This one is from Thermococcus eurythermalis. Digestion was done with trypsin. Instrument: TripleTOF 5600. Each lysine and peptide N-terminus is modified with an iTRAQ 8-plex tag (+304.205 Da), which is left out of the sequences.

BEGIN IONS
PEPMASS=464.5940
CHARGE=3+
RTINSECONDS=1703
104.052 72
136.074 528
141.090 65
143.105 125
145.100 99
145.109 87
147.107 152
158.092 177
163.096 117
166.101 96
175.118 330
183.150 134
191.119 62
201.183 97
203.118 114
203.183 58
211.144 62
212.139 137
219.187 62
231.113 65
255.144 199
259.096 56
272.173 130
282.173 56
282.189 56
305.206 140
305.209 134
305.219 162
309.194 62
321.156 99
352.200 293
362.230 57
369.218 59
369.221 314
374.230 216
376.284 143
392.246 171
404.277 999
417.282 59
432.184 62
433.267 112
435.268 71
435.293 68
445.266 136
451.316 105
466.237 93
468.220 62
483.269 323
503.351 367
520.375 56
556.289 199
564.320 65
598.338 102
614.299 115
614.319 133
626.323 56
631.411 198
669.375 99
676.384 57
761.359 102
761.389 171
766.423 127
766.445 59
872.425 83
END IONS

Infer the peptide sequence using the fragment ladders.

At charge 3+, a precursor m/z of 464.5940 gives a neutral mass of 1390.760 Da.

y ladder, read from the C-terminal end, beginning with water plus a proton (19.018):
y1 175.118: +156.100 = R
y2 272.173: +97.055 = P
y3 369.221: +97.048 = P
y4 483.269: +114.048 = N
y5 614.299: +131.030 = M
Interval from the last y ion to the full peptide (MH+): 777.47 = residues left unassigned

Take a proton (1.007) as the start and read the b series from the N-terminus:
b1 404.277: +403.270 = V with the terminal +304.21
b2 503.351: +99.074 = V
b3 631.411: +128.060 = Q

The complement of y 614.299 lies 147.06 from b 631.411: F

Spectrum assigned to VVQFMNPPR (calc. 1390.770 Da).

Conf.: 99%
Marked peaks: 104.052 (imm. M); 158.092 (y1-17); 175.118 (y1); 255.144 (y2-17); 272.173 (y2); 352.200 (y3-17); 369.221 (y3); 376.284 (a1); 404.277 (b1); 466.237 (y4-17); 483.269 (y4); 503.351 (b2); 614.299 (y5); 631.411 (b3); 761.389 (y6); 872.425 (y7-17)